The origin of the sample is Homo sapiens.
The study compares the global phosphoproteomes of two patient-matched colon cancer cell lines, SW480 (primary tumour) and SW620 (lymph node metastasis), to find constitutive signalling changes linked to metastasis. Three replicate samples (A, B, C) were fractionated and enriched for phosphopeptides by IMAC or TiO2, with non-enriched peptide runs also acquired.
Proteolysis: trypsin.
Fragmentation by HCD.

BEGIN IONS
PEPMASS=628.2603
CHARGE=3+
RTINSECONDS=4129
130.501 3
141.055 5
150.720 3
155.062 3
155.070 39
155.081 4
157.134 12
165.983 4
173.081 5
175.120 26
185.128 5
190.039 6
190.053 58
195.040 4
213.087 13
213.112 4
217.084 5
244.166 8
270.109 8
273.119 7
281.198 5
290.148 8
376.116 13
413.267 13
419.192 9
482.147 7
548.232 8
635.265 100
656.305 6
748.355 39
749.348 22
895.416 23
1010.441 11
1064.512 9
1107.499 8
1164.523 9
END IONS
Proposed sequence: [+42.0106]-M[+15.9949]EGLDDGPDFLSEEDR
Posterior probability: 0.99
Molecular formula: C77H115N19O34S; Calculated monoisotopic mass: 1881.7575 Da; Mass error: +0.9 ppm; From protein: Sorting nexin-6 (SNX6, Q9UNH7); Precursor neutral mass: 1881.759 Da; Order not shown by the fragments: E2-G3, L4-D6
Matched peaks: GP internal (155.081), y1 (175.120), b1 (190.053), PD internal (213.087), SE internal (217.084), DGP internal (270.109), y2-NH3 (273.119), y2 (290.148), b3 (376.116), y3 (419.192), y4 (548.232), y5 (635.265), y6 (748.355), y7 (895.416), y8 (1010.441), y9 (1107.499), y10 (1164.523)